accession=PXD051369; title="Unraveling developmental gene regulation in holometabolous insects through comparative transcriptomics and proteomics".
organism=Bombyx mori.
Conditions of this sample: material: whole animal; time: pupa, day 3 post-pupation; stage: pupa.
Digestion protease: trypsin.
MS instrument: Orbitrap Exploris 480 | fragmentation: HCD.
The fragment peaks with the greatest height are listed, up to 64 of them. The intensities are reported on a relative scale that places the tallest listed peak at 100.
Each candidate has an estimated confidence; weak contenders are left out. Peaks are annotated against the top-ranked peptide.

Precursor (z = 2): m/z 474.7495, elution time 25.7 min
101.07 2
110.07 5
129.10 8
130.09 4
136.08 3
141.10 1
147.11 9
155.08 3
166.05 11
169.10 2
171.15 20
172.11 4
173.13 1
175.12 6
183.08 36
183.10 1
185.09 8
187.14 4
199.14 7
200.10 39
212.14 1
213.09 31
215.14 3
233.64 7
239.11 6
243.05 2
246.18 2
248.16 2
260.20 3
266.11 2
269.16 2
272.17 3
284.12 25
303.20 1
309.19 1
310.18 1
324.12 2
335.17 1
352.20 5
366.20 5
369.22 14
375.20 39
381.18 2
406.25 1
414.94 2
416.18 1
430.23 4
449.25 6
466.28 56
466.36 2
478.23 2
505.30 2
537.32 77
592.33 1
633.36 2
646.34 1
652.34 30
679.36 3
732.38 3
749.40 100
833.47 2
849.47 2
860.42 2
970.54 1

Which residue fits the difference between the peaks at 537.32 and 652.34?
That is a gap of 115.02, so it matches aspartate (D) (residue mass 115.03).

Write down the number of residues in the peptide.
9 residues in total.

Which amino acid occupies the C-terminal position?
Arginine, symbol R.

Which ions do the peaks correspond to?
y_1 at 175.12, y_2 at 272.17, y_3 at 369.22, y_4 at 466.28, y_4 2+ at 233.64, y_5 at 537.32, y_5 2+ at 269.16, y_6 at 652.34, y_7 at 749.40, y_7 2+ at 375.20, b_2 at 200.10, y_3-NH3 at 352.20, y_4-NH3 at 449.25, y_7-H2O 2+ at 366.20, y_8-NH3 at 860.42, y_8-H2O 2+ at 430.23, b_2-NH3 at 183.08, a_2 at 172.11, int. AP-CO at 141.10, int. AP at 169.10, int. PD-CO at 185.09, int. PD at 213.09, int. PDA at 284.12, int. PDAP at 381.18, int. PDAPP at 478.23, imm(Q) at 101.07

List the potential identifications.
- AQPDAPPPR: firm, 99%
Looks chimeric with: ITHTHSLQTTGVK [z=3] - y_1 at 147.11, b_2 at 215.14, y_2 at 246.18, y_3 at 303.20, y_5 at 505.30, y_6 at 633.36, y_8 at 833.47